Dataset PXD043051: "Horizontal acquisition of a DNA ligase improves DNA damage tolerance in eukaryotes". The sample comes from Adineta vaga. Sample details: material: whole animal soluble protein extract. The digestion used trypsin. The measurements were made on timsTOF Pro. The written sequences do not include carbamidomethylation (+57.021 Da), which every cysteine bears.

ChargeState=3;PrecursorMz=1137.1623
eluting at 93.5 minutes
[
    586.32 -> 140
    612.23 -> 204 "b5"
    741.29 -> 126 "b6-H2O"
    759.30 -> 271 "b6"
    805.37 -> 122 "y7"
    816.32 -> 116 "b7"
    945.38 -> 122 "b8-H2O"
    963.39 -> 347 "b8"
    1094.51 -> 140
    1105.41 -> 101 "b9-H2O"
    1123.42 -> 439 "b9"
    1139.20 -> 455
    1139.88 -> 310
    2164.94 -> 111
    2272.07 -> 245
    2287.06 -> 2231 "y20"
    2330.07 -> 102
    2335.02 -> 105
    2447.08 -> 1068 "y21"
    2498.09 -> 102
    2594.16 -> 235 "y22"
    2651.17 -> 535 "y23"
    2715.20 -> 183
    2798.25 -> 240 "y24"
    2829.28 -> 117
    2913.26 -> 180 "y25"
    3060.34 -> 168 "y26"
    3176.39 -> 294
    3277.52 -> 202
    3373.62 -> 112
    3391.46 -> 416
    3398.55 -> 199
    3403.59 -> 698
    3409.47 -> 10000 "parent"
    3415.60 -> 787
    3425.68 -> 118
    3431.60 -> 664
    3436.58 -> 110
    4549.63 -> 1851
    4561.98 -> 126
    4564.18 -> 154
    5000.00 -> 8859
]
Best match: SFDFDFGFCPPNTTNSIEHIYDMPDIDSK, probability 90%
Theoretical neutral mass: 3408.4591 Da
Mass error: +1.7 ppm
Intensity explained: 50%
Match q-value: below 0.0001
Neutral mass: 3408.465 Da
Stretches of unproven order: S1-D3, P10-D22, M23-K29